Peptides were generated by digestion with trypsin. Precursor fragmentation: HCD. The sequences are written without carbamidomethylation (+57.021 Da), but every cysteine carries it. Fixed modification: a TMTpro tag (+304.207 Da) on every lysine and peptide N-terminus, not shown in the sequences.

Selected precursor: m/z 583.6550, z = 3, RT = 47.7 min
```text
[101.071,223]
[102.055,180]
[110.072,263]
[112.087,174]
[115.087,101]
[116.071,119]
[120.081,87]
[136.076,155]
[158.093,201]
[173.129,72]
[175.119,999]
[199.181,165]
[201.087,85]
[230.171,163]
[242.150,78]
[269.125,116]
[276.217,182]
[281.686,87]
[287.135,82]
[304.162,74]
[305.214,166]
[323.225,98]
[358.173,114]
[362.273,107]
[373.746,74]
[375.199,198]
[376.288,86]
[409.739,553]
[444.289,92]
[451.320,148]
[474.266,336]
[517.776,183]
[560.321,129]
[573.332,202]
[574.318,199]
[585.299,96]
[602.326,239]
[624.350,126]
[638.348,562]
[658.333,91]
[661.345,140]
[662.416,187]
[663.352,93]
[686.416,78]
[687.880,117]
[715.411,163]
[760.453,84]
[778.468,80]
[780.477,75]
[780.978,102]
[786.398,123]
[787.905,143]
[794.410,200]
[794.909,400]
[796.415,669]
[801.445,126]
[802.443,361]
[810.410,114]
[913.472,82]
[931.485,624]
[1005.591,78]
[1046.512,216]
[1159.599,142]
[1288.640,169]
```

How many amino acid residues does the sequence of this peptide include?
Residue count: 12.

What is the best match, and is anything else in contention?
RELDESLQVAER
Chance of being right: 0.99

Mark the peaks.
| m/z | ion |
|---|---|
| 175.119 | y1 |
| 931.485 | y8 |
| 638.348 | b8²⁺ |
| 409.739 | b4²⁺ |
| 802.443 | y7 |
| 474.266 | y4 |
| 602.326 | y5 |
| 101.071 | Imm-Q |
| 1046.512 | y9 |
| 573.332 | b2-NH3 |
| 158.093 | y1-NH3 |
| 574.318 | b7²⁺ |
| 375.199 | y3 |
| 517.776 | b6²⁺ |
| 102.055 | Imm-E |
| 112.087 | Imm-R-NH3 |
| 1288.640 | y11 |
| 305.214 | tag ion |
| 715.411 | y6 |
| 1159.599 | y10 |
| 801.445 | b4-NH3 |
| 687.880 | b9²⁺ |
| 358.173 | y3-NH3 |
| 585.299 | y5-NH3 |
| 201.087 | AE internal |
| 287.135 | y2-NH3 |
| 913.472 | y8-H2O |
| 242.150 | LQ internal |
| 686.416 | b3-NH3 |
| 304.162 | y2 |